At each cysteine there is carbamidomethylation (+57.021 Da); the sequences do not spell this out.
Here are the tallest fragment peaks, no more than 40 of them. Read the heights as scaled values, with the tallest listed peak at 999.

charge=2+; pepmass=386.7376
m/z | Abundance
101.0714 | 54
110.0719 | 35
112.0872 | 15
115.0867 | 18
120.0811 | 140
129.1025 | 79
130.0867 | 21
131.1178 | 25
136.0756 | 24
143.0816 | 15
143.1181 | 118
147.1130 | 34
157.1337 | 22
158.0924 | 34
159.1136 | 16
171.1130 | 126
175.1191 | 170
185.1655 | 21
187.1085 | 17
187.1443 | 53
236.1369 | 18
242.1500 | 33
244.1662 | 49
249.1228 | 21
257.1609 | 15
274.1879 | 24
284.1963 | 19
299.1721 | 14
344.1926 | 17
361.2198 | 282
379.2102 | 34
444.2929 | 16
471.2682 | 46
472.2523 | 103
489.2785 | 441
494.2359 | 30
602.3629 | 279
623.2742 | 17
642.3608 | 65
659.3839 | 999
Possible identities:
1. LGLQSVR, 0.99
Theoretical neutral mass: 771.4603 Da
Precursor mass error: +0.5 ppm
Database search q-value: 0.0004
Measured neutral mass: 771.461 Da
Order taken from the database: none
Fragment ions:
  175.1191 y1
  274.1879 y2
  361.2198 y3
  489.2785 y4
  602.3629 y5
  659.3839 y6
  171.1130 b2
  284.1963 b3
  158.0924 y1-NH3
  257.1609 y2-NH3
  344.1926 y3-NH3
  471.2682 y4-H2O
  472.2523 y4-NH3
  236.1369 y4-H2O++
  642.3608 y6-NH3
  143.1181 a2
  159.1136 int. SV-CO
  187.1085 int. SV
  242.1500 int. LQ
  299.1721 int. GLQ
  101.0714 imm Q
  112.0872 imm R-NH3

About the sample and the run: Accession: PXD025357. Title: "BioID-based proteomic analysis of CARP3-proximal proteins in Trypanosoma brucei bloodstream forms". Origin (species): Trypanosoma brucei. Recorded for this sample: material: cells; time: bloodstream form. The proteins were cleaved with trypsin. Instrument | Q Exactive. Fragment peaks have been charge-reduced to 1+ wherever their charge could be determined.